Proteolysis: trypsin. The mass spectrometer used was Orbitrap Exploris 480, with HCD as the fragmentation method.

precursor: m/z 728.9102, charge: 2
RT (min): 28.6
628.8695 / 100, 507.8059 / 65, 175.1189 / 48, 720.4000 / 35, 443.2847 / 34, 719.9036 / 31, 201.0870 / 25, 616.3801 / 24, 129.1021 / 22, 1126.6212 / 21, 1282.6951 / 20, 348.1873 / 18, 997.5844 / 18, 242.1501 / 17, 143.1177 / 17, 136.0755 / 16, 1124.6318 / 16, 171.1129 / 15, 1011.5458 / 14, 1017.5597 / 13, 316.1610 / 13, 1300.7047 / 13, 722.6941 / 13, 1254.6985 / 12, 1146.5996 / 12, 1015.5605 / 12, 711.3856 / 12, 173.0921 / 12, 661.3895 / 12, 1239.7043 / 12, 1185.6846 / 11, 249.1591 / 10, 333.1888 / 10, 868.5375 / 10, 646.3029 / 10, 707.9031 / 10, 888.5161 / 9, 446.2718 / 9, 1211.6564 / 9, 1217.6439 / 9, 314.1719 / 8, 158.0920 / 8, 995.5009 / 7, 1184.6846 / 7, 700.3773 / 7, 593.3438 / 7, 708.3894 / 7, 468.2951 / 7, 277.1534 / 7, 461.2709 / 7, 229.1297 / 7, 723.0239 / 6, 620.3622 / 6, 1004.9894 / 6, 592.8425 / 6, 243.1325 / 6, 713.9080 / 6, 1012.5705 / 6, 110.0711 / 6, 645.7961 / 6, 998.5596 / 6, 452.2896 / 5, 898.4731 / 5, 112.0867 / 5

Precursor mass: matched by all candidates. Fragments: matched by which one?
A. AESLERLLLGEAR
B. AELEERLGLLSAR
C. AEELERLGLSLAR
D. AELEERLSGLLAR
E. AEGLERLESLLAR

It's B: AELEERLGLLSAR.

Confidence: 0.99
Marked peaks: 175.12 (y1); 333.19 (y3); 446.27 (y4); 616.38 (y6); 443.28 (y8++); 507.81 (y9++); 628.87 (y11++); 201.09 (b2); 314.17 (b3); 1011.55 (b9); 1124.63 (b10); 1211.66 (b11); 1282.70 (b12); 158.09 (y1-NH3); 229.13 (y2-NH3); 316.16 (y3-NH3); 868.54 (y8-NH3); 997.58 (y9-NH3); 1126.62 (y10-NH3); 1239.70 (y11-NH3); 620.36 (y11-NH3++); 173.09 (a2); 1254.70 (a12); 719.90 (parent-H2O++); 720.40 (parent-NH3++); 143.12 (LG-CO internal); 171.11 (LG internal); 243.13 (EL internal); 112.09 (imm. R-NH3)